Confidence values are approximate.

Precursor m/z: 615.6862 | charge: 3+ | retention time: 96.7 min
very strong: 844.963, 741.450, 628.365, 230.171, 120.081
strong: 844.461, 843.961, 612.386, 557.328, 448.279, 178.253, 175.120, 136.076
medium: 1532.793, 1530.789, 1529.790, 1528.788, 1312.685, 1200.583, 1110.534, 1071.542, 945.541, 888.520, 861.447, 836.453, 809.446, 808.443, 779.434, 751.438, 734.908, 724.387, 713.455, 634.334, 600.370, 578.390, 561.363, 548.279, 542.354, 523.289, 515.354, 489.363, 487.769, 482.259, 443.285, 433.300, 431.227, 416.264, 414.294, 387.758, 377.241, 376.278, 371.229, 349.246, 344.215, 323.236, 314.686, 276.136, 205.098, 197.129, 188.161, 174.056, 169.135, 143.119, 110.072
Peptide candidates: {"[TMT6plex]-FALW[Dioxidation]YEEIK[TMT6plex]R": "highly likely"}
Monoisotopic mass: 1844.0238 Da | Explained intensity: 30% | Source protein: Adenylosuccinate lyase (Dhaf_1473, B8FP00) | Neutral mass: 1844.037 Da
Ion assignments: 120.081 [F immonium]; 136.076 [Y immonium]; 175.120 [y1]; 230.171 [whole tag]; 323.236 [y3^2]; 349.246 [a1]; 377.241 [b1]; 387.758 [y4^2]; 448.279 [b2]; 515.354 [y2-NH3]; 561.363 [b3]; 634.334 [y7-NH3^2]; 734.908 [y9^2]; 751.438 [a4]; 779.434 [b4]; 1071.542 [b6]; 1200.583 [b7]

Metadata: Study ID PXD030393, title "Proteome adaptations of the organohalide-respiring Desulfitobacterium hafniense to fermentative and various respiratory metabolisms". The biological source of the sample is Desulfitobacterium hafniense DCB-2. Conditions of this sample: strain: DCB-2; material: cells; extract: OFF-Gel peptide fraction; fraction: 07. Protein cleavage by trypsin. Tandem mass spectra were obtained on Orbitrap Fusion Lumos by means of HCD fragmentation.